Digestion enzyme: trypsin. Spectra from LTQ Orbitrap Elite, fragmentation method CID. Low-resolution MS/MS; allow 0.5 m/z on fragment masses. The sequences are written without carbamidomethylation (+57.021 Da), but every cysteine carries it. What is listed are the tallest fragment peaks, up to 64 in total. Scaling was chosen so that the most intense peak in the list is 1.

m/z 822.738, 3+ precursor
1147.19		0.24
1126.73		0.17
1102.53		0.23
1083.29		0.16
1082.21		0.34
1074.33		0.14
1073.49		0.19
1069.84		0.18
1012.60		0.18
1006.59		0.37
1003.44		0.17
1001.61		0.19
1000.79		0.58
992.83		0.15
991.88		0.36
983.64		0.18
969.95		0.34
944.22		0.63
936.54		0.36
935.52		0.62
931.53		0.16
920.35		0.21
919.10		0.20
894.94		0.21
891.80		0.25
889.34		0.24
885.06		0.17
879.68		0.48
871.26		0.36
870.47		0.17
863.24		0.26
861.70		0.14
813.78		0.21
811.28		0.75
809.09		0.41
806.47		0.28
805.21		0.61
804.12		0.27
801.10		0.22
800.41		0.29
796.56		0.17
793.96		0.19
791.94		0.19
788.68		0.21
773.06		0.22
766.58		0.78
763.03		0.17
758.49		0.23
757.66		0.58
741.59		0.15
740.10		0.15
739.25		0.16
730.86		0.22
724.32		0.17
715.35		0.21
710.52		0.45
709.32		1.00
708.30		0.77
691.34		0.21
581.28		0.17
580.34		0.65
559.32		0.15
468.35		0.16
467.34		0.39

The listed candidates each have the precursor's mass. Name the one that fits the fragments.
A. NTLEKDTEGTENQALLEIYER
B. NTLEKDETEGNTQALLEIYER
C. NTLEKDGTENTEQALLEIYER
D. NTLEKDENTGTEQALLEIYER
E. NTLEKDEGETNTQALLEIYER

It's C: NTLEKDGTENTEQALLEIYER.

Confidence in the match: 99%
Fragment ions:
467.34  y3
468.35  y3 iso1
580.34  y4
581.28  y4 iso1
691.34  y5-H2O
709.32  y5
730.86  b13++ or y12-H2O++
766.58  b14++
870.47  b16-H2O++
879.68  b16++
935.52  y7
936.54  y7 iso1
944.22  b17++
1000.79  b18++
1006.59  y8
1069.84  y18++
1082.21  b19++
1102.53  b10